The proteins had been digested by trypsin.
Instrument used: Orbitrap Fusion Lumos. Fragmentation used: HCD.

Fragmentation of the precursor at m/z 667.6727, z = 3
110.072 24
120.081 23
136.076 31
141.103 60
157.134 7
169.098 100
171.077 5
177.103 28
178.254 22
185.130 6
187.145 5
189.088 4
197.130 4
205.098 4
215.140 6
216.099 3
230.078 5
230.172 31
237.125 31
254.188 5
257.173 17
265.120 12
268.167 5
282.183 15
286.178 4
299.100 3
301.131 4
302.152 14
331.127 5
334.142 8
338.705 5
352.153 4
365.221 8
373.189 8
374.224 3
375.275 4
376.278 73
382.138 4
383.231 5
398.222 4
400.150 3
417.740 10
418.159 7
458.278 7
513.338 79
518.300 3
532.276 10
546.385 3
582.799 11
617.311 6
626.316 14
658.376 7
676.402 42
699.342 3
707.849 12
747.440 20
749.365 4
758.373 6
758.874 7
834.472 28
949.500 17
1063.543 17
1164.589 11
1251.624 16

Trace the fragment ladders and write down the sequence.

The 3+ precursor ion, m/z 667.6727, has neutral mass 1999.996 Da.

y series, C-terminal end first, starting from the mass of water plus a proton (19.018):
y1 376.278: +357.260 = K(+229.16)
y2 513.338: +137.060 = H
y3 676.402: +163.064 = Y
y4 747.440: +71.038 = A
y5 834.472: +87.032 = S
y6 949.500: +115.028 = D
y7 1063.543: +114.043 = N
y8 1164.589: +101.046 = T
y9 1251.624: +87.035 = S
Whole peptide (MH+) minus the last y ion: 749.38 = a gap that this step does not resolve

The b series goes from the N-terminus, and its starting value is a proton (1.007):
b2 205.098: +204.091 = a gap, perhaps F + G
b3 302.152: +97.054 = P
b4 373.189: +71.037 = A

Across the two ladders, b 373.189 to the complement of y 1251.624: 377.20 = a gap that this step does not resolve

These singly charged ions give only part of the sequence: [204.091 Da]PA[377.20 Da]STNDSAYHK[TMT6plex].

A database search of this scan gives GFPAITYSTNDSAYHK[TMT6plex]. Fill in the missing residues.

GF weighs 204.090, for the gap of 204.091.
ITY weighs 377.195, for the gap of 377.20.
Calculated mass 1999.984 Da; observed 1999.996 Da.

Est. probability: 99%
Ion assignments: imm. H (110.072) | imm. F (120.081) | imm. Y (136.076) | PA-28 internal (141.103) | AI-28 internal (157.134) | PA internal (169.098) | ST-18 internal (171.077) | a2 (177.103) | AI internal (185.130) | IT-28 internal (187.145) | ST internal (189.088) | IT-18 internal (197.130) | b2 (205.098) | IT internal (215.140) | TN internal (216.099) | ND internal (230.078) | cleaved tag (230.172) | TY-28 internal (237.125) | y2(2+) (257.173) | TY internal (265.120) | AIT-18 internal (268.167) | PAI internal (282.183) | AIT internal (286.178) | YH internal (301.131) | b3 (302.152) | TND internal (331.127) | TYS-18 internal (334.142) | y3(2+) (338.705) | TYS internal (352.153) | b4 (373.189) | y4(2+) (374.224) | y1 (376.278) | PAIT internal (383.231) | y5(2+) (417.740) | STND internal (418.159) | y2 (513.338) | y7(2+) (532.276) | y8(2+) (582.799) | y9-18(2+) (617.311) | y9(2+) (626.316) | y3 (676.402) | y10(2+) (707.849) | y4 (747.440) | y11-18(2+) (749.365) | y11(2+) (758.373) | y11(2+) iso1 (758.874) | y5 (834.472) | y6 (949.500) | y7 (1063.543) | y8 (1164.589) | y9 (1251.624)